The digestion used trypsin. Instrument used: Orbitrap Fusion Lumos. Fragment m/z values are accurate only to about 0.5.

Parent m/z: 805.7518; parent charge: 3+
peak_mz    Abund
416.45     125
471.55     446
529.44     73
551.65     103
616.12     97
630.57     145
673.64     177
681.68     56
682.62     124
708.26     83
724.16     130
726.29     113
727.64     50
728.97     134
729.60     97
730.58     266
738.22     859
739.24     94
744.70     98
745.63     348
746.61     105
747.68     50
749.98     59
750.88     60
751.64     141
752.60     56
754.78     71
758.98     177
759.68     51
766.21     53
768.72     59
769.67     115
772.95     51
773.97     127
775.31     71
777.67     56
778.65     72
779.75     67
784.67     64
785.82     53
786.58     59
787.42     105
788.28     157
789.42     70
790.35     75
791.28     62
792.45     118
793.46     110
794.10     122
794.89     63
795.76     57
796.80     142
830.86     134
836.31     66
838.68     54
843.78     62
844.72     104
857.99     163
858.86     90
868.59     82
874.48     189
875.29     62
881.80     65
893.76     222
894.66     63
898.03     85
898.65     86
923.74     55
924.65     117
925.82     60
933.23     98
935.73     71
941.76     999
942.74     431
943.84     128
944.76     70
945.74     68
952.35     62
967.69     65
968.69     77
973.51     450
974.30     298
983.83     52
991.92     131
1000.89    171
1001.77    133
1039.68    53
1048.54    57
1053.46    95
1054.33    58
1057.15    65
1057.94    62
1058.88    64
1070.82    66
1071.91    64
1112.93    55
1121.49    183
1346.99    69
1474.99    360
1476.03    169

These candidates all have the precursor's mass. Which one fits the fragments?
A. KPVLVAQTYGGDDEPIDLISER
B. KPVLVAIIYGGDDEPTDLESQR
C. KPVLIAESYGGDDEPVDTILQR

Result: C, KPVLIAESYGGDDEPVDTILQR.

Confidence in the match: firm
Peak identities: y3 416.45; y4 529.44; y5 630.57; y6 745.63; y7 844.72; y8 941.76; y8(2+) 471.55; y9 1070.82; y13(2+) 708.26; y17(2+) 933.23; b5 551.65; b7 751.64; b8 838.68; b10 1058.88; b12(2+) 616.12; b13(2+) 673.64; b14 1474.99; b14(2+) 738.22; b15(2+) 786.58; b16(2+) 836.31; b17(2+) 893.76; b19(2+) 1000.89; b20(2+) 1057.15; b21(2+) 1121.49; y6-H2O 727.64; y8-H2O 923.74; b9-H2O 983.83; b19-H2O(2+) 991.92; y6 M+1 746.61; b7 M+1 752.60; y8 M+1 942.74; b14 M+1 1476.03